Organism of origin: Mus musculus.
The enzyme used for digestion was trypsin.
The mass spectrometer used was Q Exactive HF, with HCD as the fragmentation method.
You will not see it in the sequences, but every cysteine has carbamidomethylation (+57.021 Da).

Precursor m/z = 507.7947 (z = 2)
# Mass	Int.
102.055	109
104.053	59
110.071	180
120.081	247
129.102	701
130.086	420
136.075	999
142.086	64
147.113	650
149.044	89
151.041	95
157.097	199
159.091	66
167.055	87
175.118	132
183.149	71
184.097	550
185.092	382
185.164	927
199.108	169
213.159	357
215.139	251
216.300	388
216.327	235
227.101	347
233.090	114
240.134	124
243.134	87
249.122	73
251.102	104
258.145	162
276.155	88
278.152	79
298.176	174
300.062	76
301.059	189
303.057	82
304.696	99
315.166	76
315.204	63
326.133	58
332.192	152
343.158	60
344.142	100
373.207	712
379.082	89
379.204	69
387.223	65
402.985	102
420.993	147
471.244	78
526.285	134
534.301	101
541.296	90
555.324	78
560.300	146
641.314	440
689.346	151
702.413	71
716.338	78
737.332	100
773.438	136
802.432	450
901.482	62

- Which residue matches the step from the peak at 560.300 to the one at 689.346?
  The residue matching the gap of 129.046 is glutamate (E), residue mass 129.043.

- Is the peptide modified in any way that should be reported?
  Yes, the peptide bears succinylation on K5.

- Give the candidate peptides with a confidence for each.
  IVIEK[Succinyl]QGK
Confidence in the match: 0.98

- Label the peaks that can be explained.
    102.055 imm E
  129.102 y1-H2O
  130.086 y1-NH3
  147.113 y1
  185.164 a2
  213.159 b2
  315.166 y3-NH3
  332.192 y3
  471.244 IEK[Succinyl] internal
  560.300 y4
  689.346 y5
  802.432 y6

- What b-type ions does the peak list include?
  b2.

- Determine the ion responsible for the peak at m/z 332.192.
  The signal at m/z 332.192 is annotated y3: the last 3 residues (QGK), charge 1+.

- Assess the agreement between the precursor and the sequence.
  Error in ppm: -0.9 (calculated m/z 507.7951).

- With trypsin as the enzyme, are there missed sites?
  No missed cleavages.